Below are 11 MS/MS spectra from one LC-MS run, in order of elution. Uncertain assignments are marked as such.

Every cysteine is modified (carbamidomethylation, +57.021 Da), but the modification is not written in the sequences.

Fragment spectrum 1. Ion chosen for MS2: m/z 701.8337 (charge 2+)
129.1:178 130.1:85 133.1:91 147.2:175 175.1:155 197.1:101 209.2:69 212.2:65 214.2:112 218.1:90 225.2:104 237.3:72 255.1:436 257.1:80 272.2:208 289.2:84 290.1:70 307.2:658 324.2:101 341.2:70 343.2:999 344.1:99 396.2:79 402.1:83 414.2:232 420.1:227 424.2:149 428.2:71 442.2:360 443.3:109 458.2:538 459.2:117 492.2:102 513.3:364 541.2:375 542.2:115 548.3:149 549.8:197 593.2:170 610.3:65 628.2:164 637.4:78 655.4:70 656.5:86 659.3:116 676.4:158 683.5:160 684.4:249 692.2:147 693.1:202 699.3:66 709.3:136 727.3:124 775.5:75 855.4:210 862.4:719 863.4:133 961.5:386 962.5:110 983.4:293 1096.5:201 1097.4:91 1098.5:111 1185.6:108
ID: GCSHVSVQQLCK
Match confidence: secure
Alternatives: -
Fragment assignments: y1-H2O at 129.1; y1 at 147.2; b2 at 218.1; y2-H2O at 289.2; y2 at 307.2; a4 at 414.2; y3 at 420.1; b4-H2O at 424.2; b8²⁺ at 428.2; b4 at 442.2; b4 iso1 at 443.3; b9²⁺ at 492.2; a5 at 513.3; b5 at 541.2; b5 iso1 at 542.2; y4 at 548.3; y9²⁺ at 549.8; y10²⁺ at 593.2; b6-H2O at 610.3; b6 at 628.2; y5-NH3 at 659.3; y5 at 676.4; parent-H2O²⁺ at 693.1; a7 at 699.3; b7-H2O at 709.3; b7 at 727.3; y6 at 775.5; b8 at 855.4; y7 at 862.4; y7 iso1 at 863.4; y8 at 961.5; y8 iso1 at 962.5; b9 at 983.4; b10 at 1096.5; b10 iso1 at 1097.4; y9 at 1098.5; y10 at 1185.6

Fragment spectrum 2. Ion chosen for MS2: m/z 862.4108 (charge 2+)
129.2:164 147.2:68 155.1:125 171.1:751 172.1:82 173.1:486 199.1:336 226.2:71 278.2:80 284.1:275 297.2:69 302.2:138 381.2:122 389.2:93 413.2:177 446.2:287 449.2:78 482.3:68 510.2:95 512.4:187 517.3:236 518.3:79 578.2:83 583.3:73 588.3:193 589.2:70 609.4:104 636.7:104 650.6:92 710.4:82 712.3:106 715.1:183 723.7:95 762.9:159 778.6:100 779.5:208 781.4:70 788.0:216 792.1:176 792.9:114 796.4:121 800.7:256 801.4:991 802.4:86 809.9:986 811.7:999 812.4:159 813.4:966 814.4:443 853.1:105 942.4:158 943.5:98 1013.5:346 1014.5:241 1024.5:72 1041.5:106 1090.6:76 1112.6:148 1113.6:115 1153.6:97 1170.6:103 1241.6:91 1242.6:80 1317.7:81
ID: TPPGEEVAEPQ(deam)AAGGGQK
Match confidence: uncertain
Alternatives: TPPGEEVAEPQAAGGGQK isolated at M+1 (uncertain)
The extra dalton could be deamidation or an isotope peak.
Fragment assignments under the best match: y1 at 147.2; a2 at 171.1; b2 at 199.1; b3-H2O at 278.2; y4 at 389.2; y5 at 446.2; b5 at 482.3; y6 at 517.3; y6 iso1 at 518.3; a6 at 583.3; y7 at 588.3; y7 iso1 at 589.2; b7 at 710.4; y15²⁺ at 715.1; b8 at 781.4; y9-H2O at 796.4; y17²⁺ at 811.7; y9 at 814.4; y13 at 1242.6; b14-H2O at 1317.7

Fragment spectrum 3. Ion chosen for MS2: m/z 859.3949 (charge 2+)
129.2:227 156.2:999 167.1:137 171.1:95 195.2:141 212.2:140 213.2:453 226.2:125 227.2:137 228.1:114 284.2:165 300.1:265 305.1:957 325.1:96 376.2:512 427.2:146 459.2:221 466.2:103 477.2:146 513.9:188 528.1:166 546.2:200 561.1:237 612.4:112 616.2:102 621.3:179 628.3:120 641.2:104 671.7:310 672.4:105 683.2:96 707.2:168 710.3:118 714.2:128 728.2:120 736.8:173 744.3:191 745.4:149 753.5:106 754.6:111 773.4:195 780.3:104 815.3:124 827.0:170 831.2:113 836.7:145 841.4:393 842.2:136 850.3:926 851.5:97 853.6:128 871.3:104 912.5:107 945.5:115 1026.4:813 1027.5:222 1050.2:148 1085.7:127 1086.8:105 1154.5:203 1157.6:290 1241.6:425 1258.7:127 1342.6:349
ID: (fo)-YLATSQPRPDSSSSGH
Match confidence: probable
Alternatives: -
Fragment assignments: y1 at 156.2; y2-H2O at 195.2; y2 at 213.2; y3 at 300.1; b2 at 305.1; b3 at 376.2; b4-H2O at 459.2; b4 at 477.2; y10²⁺ at 513.9; b5-H2O at 546.2; y6 at 561.1; y12²⁺ at 621.3; y13²⁺ at 671.7; y14²⁺ at 707.2; b14²⁺ at 753.5; y8 at 773.4; parent-H2O²⁺ at 850.3; b8 at 945.5; y10 at 1026.4; y10 iso1 at 1027.5; y11 at 1154.5; b10 at 1157.6; y12 at 1241.6; y13 at 1342.6

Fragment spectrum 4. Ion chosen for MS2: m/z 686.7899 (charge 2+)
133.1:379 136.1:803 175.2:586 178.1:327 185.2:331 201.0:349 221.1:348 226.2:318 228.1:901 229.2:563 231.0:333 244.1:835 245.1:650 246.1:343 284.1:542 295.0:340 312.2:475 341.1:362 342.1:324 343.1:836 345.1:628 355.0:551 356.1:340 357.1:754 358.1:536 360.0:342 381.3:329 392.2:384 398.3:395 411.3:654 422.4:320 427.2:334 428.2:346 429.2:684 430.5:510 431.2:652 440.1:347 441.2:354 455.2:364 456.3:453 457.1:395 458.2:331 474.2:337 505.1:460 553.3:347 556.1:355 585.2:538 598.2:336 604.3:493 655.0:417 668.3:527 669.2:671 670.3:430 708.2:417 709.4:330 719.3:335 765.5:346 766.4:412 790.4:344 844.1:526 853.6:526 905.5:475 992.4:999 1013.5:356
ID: YGCSDADVLCGR
Match confidence: probable
Alternatives: -
Fragment assignments: y1 at 175.2; b2 at 221.1; b3 at 381.3; y3 at 392.2; y4 at 505.1; y5 at 604.3; y6 at 719.3; y7 at 790.4; y8 at 905.5; y9 at 992.4

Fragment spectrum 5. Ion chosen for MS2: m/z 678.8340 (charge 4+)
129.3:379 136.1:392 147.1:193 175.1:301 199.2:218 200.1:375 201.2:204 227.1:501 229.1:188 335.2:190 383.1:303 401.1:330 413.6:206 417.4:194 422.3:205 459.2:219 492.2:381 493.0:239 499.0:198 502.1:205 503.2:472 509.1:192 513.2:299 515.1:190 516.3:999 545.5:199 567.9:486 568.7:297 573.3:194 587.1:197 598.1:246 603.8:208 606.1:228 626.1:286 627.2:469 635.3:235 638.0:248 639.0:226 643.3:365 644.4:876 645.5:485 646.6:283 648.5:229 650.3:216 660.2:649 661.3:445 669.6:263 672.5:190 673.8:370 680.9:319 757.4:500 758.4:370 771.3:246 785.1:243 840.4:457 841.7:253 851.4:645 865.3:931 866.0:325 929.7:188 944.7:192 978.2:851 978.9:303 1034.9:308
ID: TGDRITYHCKEGFYPEIQGNVAR isolated at M+1
Match confidence: secure
Alternatives: -
Fragment assignments: imm Y at 136.1; y1 at 175.1; y2-NH3 at 229.1; y4 at 459.2; y5 at 516.3; y6 or b6 at 644.4; b11-H2O²⁺ at 672.5; y7 at 757.4; b14²⁺ at 865.3; b16²⁺ at 978.2; y17²⁺ or b17²⁺ at 1034.9

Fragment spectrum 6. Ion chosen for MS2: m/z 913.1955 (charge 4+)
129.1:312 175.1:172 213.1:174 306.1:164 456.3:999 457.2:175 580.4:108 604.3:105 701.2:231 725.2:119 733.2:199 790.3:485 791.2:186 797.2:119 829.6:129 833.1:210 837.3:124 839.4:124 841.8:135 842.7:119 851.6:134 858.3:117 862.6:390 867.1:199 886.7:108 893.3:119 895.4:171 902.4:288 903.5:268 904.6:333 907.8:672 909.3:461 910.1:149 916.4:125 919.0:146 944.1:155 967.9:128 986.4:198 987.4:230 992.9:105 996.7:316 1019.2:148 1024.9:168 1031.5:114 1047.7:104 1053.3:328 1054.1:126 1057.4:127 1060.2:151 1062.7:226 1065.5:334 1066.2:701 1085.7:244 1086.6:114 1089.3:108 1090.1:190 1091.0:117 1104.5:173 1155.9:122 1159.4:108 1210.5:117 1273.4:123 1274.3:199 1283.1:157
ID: unidentified

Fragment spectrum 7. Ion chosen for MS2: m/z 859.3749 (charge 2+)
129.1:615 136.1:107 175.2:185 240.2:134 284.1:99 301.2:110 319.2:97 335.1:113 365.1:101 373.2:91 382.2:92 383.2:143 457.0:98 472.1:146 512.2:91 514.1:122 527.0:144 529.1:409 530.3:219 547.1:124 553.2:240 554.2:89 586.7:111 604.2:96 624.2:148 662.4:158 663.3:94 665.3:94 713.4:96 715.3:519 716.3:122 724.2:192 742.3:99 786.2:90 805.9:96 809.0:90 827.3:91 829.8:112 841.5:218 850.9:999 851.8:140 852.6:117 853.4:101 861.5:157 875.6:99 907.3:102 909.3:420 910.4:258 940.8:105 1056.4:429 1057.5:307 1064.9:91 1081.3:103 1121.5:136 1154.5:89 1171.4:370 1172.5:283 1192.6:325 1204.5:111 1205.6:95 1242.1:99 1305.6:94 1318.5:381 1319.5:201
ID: (fo)-NEKFDFGHWGHCR
Match confidence: probable
Alternatives: -
Fragment assignments: y1 at 175.2; y2 at 335.1; b3-H2O at 382.2; b3-NH3 at 383.2; y3 at 472.1; y4-NH3 at 512.2; y4 at 529.1; b4 at 547.1; b5 at 662.4; y5 at 715.3; y5 iso1 at 716.3; y7 at 909.3; y7 iso1 at 910.4; y8 at 1056.4; y8 iso1 at 1057.5; y9 at 1171.4; y9 iso1 at 1172.5; y10 at 1318.5; y10 iso1 at 1319.5

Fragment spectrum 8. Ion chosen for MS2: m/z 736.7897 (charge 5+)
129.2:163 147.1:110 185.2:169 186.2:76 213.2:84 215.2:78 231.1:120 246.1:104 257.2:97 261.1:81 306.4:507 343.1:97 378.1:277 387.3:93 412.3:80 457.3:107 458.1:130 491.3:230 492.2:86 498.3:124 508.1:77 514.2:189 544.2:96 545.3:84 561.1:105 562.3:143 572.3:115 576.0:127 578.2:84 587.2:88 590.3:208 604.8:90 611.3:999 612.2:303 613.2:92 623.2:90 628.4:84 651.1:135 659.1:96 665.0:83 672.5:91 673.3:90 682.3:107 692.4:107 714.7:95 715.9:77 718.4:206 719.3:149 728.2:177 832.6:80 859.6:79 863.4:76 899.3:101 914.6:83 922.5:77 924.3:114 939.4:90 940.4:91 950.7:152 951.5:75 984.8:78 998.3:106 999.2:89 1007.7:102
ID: KKTADGVTLTGINQTGDQALQNKPSSDLSVPGNPAR isolated at M+1
Match confidence: favoured
Alternatives: KKTADGVTLTGIN(deam)QTGDQALQNKPSSDLSVPGNPAR (outside chance)
The extra dalton could be deamidation or an isotope peak.
Fragment assignments under the best match: b2²⁺ at 129.2; b4²⁺ at 215.2; y2 at 246.1; b2 at 257.2; y6²⁺ at 306.4; y3 at 343.1; b4-NH3 at 412.3; y4 at 457.3; b10²⁺ at 508.1; y5 at 514.2; b5 at 544.2; y6 at 611.3; y6 iso1 at 612.2; b7-H2O at 682.3; y7-H2O at 692.4; b14²⁺ or b21³⁺ at 714.7; b9 at 914.6; y27³⁺ at 922.5; b19²⁺ at 950.7

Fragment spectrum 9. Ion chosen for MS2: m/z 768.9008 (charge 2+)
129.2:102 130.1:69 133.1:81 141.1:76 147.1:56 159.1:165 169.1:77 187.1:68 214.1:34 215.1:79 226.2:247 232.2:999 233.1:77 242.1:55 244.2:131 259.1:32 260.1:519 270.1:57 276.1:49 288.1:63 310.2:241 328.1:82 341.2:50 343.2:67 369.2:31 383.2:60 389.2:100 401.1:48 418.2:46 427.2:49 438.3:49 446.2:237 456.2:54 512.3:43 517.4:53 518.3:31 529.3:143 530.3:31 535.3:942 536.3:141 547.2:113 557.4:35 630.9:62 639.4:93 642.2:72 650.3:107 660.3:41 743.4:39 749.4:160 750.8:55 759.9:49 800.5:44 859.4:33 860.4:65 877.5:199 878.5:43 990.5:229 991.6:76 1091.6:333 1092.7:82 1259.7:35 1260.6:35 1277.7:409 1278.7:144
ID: CVWTLQVDPKYK
Match confidence: secure
Alternatives: -
Fragment assignments: y1-H2O at 129.2; a1 at 133.1; y1 at 147.1; imm W at 159.1; a2 at 232.2; b2-H2O at 242.1; b2 at 260.1; y2 at 310.2; a3 at 418.2; y3 at 438.3; b3 at 446.2; y4-H2O at 517.4; b4-H2O at 529.3; y4 at 535.3; y4 iso1 at 536.3; b4 at 547.2; y10²⁺ at 639.4; b5-H2O at 642.2; y5 at 650.3; b5 at 660.3; y6 at 749.4; parent-H2O²⁺ at 759.9; y7-NH3 at 860.4; y7 at 877.5; y7 iso1 at 878.5; y8 at 990.5; y8 iso1 at 991.6; y9 at 1091.6; y9 iso1 at 1092.7; y10-H2O at 1259.7; y10-NH3 at 1260.6; y10 at 1277.7; y10 iso1 at 1278.7

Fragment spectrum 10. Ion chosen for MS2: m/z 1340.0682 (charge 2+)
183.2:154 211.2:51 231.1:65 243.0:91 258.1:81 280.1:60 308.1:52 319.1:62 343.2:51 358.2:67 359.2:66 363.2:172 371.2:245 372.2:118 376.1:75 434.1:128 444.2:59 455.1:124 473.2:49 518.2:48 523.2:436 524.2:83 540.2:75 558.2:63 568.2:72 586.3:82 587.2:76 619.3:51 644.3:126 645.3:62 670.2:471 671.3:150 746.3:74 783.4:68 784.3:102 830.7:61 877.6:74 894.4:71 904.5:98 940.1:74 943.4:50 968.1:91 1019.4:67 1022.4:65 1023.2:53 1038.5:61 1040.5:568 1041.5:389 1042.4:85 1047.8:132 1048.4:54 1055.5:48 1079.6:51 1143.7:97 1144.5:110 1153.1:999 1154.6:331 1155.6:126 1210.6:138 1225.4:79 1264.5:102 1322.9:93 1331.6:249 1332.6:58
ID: EMDPICGTN(deam)GKSYANPCIFCSEK
Match confidence: probable
Alternatives: -
Fragment assignments: b2-H2O at 243.0; y2-H2O at 258.1; b3-H2O at 358.2; y3 at 363.2; b3 at 376.1; b4-H2O at 455.1; b4 at 473.2; y4 at 523.2; y4 iso1 at 524.2; a5 at 558.2; b5-H2O at 568.2; b5 at 586.3; y5 at 670.2; y5 iso1 at 671.3; b6 at 746.3; y6 at 783.4; b8 at 904.5; y7 at 943.4; b9 at 1019.4; y8-H2O at 1022.4; y8 at 1040.5; y8 iso1 at 1041.5; a10 at 1048.4; y20-H2O²⁺ at 1143.7; y9 at 1154.6; y9 iso1 at 1155.6; y10 at 1225.4

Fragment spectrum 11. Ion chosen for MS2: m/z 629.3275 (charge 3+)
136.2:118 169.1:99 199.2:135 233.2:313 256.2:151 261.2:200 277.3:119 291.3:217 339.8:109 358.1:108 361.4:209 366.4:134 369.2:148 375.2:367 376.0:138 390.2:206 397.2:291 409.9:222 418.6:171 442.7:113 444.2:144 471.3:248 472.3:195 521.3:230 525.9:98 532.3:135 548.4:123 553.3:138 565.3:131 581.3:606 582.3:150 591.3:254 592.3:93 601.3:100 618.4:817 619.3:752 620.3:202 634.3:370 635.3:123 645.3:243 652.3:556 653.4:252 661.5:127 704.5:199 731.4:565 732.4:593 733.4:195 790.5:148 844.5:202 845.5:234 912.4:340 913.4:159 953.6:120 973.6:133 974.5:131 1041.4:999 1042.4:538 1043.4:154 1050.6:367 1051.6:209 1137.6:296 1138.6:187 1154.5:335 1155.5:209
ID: (fo)-RDSGHPASPYEIIFLR
Match confidence: favoured
Alternatives: RDS(fo)GHPASPYEIIFLR (outside chance)
Too few site-determining ions to place the modification firmly.
Fragment assignments under the best match: imm Y at 136.2; b5²⁺ at 291.3; b6²⁺ at 339.8; b10³⁺ or b7-H2O²⁺ at 366.4; b3-H2O at 369.2; b7²⁺ at 375.2; b8²⁺ at 418.6; b4 at 444.2; y8²⁺ at 525.9; y4 at 548.4; a5 at 553.3; b5 at 581.3; b5 iso1 at 582.3; y5 at 661.5; b7-NH3 at 732.4; b7-NH3 iso1 at 733.4; y6 at 790.5; y7 at 953.6; y8 at 1050.6; y8 iso1 at 1051.6; y9 at 1137.6; y9 iso1 at 1138.6

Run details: The sample was obtained from Sus scrofa domesticus. Extracellular vesicles isolated by differential ultracentrifugation and 0.22 µm filtration; lysed in 8 M urea, trypsin digested; nano-LC C18 75 min gradient on UltiMate 3000 coupled to Orbitrap Fusion Lumos, positive mode, data-dependent acquisition. Sample conditions: strain: Duroc; material: seminal plasma extracellular vesicles; method: nano-LC C18, Orbitrap Fusion Lumos, positive mode, data-dependent acquisition. Digested with trypsin. Ion dissociation was performed by HCD. Low-resolution MS/MS; allow 0.5 m/z on fragment masses.